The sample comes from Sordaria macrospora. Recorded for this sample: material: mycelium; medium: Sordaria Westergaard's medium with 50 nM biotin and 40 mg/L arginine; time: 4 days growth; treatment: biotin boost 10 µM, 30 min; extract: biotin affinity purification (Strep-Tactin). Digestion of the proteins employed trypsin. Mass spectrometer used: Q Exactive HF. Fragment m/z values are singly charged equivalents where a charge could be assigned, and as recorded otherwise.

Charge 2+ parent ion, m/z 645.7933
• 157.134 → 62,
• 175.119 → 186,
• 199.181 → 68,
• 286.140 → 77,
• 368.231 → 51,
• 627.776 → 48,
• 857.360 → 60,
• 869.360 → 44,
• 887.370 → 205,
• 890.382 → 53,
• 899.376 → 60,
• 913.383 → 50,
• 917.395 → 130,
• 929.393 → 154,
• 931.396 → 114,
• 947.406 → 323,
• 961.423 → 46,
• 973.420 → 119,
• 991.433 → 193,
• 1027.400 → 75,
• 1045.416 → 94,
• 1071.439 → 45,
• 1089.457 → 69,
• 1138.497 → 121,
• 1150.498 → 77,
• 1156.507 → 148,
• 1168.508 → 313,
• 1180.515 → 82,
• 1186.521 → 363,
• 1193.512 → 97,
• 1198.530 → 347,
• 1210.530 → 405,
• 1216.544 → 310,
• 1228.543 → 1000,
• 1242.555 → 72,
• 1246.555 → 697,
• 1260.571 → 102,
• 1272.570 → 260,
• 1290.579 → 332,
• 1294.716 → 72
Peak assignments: -
Peptide call: not identified
Precursor neutral mass: 1289.572 Da